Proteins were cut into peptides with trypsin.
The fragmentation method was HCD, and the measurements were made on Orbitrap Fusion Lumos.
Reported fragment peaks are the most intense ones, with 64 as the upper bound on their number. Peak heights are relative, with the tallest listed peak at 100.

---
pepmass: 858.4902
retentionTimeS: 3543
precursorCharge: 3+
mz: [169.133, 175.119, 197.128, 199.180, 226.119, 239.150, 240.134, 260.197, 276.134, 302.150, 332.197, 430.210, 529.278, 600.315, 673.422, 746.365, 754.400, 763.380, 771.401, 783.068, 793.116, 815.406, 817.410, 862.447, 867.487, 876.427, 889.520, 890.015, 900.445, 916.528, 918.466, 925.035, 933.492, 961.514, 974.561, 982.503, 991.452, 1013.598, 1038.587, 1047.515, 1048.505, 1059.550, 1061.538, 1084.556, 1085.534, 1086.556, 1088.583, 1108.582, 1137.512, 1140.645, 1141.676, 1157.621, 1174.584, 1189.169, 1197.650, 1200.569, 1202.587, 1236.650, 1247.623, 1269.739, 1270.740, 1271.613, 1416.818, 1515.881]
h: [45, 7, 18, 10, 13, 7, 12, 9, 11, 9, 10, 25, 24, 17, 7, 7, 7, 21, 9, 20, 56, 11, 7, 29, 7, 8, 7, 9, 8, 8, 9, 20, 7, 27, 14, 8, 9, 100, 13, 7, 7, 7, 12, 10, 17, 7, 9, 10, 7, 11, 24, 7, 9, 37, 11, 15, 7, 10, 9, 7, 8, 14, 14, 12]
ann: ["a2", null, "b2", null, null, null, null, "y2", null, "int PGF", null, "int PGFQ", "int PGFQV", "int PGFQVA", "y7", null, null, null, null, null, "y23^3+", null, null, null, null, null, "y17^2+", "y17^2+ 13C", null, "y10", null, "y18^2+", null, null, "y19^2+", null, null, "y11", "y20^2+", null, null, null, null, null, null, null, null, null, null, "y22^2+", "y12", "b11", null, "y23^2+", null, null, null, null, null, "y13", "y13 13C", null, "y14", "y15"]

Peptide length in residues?
25 residues.

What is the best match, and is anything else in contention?
PVPGFQVAYVVFQKPSGVSAALALK
Conf.: almost certain